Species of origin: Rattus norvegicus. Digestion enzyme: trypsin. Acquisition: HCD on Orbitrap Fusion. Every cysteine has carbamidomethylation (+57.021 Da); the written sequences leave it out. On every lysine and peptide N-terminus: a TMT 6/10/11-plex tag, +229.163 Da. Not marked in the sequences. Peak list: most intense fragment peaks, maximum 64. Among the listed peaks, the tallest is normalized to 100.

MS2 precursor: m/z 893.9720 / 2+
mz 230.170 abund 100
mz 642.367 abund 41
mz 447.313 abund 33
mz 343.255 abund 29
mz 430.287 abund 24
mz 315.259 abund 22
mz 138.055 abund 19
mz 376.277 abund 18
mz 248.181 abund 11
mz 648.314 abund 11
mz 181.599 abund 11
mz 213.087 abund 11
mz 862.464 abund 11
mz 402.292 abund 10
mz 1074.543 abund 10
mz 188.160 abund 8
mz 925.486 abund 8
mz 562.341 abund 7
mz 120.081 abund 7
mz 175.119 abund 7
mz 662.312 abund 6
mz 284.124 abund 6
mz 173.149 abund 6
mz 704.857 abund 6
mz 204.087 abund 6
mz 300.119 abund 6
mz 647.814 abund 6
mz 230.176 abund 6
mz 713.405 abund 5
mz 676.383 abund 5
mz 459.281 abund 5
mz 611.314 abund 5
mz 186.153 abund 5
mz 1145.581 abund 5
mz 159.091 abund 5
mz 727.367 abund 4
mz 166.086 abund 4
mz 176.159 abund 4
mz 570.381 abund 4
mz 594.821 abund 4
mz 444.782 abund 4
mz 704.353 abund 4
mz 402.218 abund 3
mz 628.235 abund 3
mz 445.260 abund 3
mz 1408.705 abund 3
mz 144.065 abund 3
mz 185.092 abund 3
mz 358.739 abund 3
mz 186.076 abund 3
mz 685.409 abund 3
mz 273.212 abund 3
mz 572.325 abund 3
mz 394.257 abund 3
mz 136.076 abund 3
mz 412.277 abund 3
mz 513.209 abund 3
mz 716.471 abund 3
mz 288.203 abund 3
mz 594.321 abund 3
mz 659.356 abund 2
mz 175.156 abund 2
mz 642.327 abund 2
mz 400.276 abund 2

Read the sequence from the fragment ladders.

Taking the precursor at m/z 893.9720 with its charge of 2+, we get a neutral mass of 1785.929 Da.

Starting from water plus a proton (19.018), the y series reads from the C-terminus:
y1 376.277: +357.259 = K(+229.16)
y2 447.313: +71.036 = A
y3 562.341: +115.028 = D
y4 676.383: +114.042 = N
y5 862.464: +186.081 = W
y7 1074.543: +212.079 = possibly D + P
y8 1145.581: +71.038 = A
How far from the last y ion to MH+? 641.36 = an unassigned stretch

The b-ion series, read from the N-terminus, with a start of 1.007 (one proton):
b1 343.255: +342.248 = L/I with the terminal +229.16
b2 430.287: +87.032 = S
b4 642.367: +212.080 = possibly D + P
b5 713.405: +71.038 = A
b7 925.486: +212.081 = possibly D + P

Result: LS<gap 212.080>A<gap 212.081>WNDAK, incomplete where a mass is shown. L = Leu or Ile.

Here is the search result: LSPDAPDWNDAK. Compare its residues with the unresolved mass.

PD accounts for the 212.080 gap (calc. 212.080).
PD accounts for the 212.081 gap (calc. 212.080).
Whole peptide: calculated 1785.930 Da, measured 1785.929.

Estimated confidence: 99%
Peak identities: 159.091 = W immonium, 185.092 = internal-SP, 213.087 = internal-PD, 230.170 = whole tag, 284.124 = internal-PDA, 300.119 = internal-SPD, 315.259 = a1, 343.255 = b1, 376.277 = y1, 402.292 = a2, 412.277 = b2-H2O, 430.287 = b2, 447.313 = y2, 513.209 = internal-PDWN, 562.341 = y3, 628.235 = internal-PDWND, 642.367 = b4, 659.356 = y4-NH3, 676.383 = y4, 685.409 = a5, 713.405 = b5, 862.464 = y5, 925.486 = b7, 1074.543 = y7, 1145.581 = y8